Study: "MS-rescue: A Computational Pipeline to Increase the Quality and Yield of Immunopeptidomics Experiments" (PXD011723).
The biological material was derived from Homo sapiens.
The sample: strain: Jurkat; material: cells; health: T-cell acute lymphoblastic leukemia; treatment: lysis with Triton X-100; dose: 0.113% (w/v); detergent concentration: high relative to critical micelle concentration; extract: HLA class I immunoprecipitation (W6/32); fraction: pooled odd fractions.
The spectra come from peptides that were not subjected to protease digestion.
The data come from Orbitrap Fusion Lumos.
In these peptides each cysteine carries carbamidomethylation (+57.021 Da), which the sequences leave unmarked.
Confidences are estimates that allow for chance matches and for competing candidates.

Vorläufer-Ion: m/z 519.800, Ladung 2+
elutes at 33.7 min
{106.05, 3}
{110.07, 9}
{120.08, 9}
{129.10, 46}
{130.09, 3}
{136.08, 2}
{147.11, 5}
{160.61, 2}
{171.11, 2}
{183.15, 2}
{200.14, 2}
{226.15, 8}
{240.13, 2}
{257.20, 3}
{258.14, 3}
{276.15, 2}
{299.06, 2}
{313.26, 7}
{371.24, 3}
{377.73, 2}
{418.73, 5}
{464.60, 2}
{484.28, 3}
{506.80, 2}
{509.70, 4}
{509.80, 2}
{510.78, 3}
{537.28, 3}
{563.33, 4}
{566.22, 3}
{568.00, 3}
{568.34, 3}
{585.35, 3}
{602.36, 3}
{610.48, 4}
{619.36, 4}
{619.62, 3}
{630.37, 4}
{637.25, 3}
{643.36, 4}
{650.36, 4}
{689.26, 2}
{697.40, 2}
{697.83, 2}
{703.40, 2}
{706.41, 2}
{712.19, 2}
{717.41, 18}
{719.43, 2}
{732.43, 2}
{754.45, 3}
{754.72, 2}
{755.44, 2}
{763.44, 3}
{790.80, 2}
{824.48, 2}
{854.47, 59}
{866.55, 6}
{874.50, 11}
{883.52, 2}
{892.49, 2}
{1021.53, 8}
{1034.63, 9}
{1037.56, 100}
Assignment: AIHSQLLEK
Estimated probability: 0.99
Modifications: none; Molecular formula: C46H79N13O14; Share of listed intensity explained: 38%; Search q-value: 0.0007; Taxon: Homo sapiens; Order taken from the database: S4-Q5
Peak assignments:
| m/z | ion |
|---|---|
| 110.07 | immonium H |
| 129.10 | y1-H2O+ |
| 130.09 | y1-NH3+ |
| 147.11 | y1+ |
| 258.14 | y2-H2O+ |
| 276.15 | y2+ |
| 418.73 | y7-H2O++ |
| 484.28 | y8++ |
| 537.28 | b5+ |
| 650.36 | b6+ |
| 717.41 | y6+ |
| 763.44 | b7+ |
| 854.47 | y7+ |
| 892.49 | b8+ |